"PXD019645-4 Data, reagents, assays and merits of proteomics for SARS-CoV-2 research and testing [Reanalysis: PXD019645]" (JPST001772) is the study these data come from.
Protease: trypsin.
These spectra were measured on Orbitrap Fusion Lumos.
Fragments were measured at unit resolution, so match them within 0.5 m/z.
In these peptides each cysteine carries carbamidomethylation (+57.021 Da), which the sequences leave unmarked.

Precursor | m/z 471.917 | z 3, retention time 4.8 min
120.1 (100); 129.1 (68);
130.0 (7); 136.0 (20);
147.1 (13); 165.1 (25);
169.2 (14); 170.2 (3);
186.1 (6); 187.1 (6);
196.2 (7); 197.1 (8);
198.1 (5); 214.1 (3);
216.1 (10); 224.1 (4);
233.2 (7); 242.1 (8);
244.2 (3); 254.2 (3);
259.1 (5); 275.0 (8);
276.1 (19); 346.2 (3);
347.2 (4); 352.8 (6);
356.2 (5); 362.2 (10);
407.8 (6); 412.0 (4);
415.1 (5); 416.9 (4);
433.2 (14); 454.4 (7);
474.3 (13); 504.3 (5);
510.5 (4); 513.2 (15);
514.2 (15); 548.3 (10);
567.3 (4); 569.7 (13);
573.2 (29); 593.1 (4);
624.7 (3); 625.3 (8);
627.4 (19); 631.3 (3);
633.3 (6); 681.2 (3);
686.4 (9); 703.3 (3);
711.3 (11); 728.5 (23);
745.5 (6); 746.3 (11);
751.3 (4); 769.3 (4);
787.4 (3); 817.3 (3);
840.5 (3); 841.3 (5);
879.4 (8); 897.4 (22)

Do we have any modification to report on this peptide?
No modification to report.

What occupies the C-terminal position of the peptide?
Lysine (K)

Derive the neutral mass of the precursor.
1412.729 Da, the result of (m/z minus 1.00728) times 3.

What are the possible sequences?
{"FQLKGEYDASKK": "secure"}

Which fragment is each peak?
y1 (147.1), y3 (362.2), y4 (433.2), y5 (548.3), y6 (711.3), y6^2 (356.2), y7 (840.5), y8 (897.4), y9^2 (513.2), y10^2 (569.7), b2 (276.1), b6 (703.3), y1-H2O (129.1), y8-H2O (879.4), F immonium (120.1), Y immonium (136.0)